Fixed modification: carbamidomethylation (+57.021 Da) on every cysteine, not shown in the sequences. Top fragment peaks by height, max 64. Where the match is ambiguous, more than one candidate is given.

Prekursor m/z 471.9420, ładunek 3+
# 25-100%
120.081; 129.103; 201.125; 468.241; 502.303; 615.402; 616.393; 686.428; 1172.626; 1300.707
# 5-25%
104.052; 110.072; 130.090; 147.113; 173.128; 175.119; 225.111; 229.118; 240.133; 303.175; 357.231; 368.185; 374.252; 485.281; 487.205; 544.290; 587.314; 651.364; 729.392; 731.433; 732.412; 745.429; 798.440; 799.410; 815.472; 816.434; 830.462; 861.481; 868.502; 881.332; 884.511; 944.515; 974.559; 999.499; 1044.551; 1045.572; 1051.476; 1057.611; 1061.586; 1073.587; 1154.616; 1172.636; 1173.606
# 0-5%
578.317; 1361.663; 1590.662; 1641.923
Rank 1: IKDLEEALQRAK
Conf.: 0.99
Mods: none | Theoretical neutral mass: 1412.7987 Da | Mass error: +3.8 ppm | Share of listed intensity explained: 58% | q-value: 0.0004 | Observed mass: 1412.804 Da | Stretches of unproven order: R10-A11
Fragment ions: y1 (147.113), y3 (374.252), y4 (502.303), y5 (615.402), y6 (686.428), y7 (815.472), y8 (944.515), y9 (1057.611), y10 (1172.626), y11 (1300.707), b7 (799.410), y1-H2O (129.103), y2-NH3 (201.125), y3-NH3 (357.231), y4-NH3 (485.281), y7-NH3 (798.440), y10-H2O (1154.616), internal DL (229.118), internal DLEE (487.205)

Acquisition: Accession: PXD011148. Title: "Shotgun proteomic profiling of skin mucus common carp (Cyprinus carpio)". The sample material stems from Cyprinus carpio. Sample details: material: skin mucus; treatment: Ichthyophthirius multifiliis exposure by cohabitation; time: 9 days post-exposure; group: exposed 9 days. Peptides were produced with trypsin as the protease. Mass spectrometer used: TripleTOF 5600.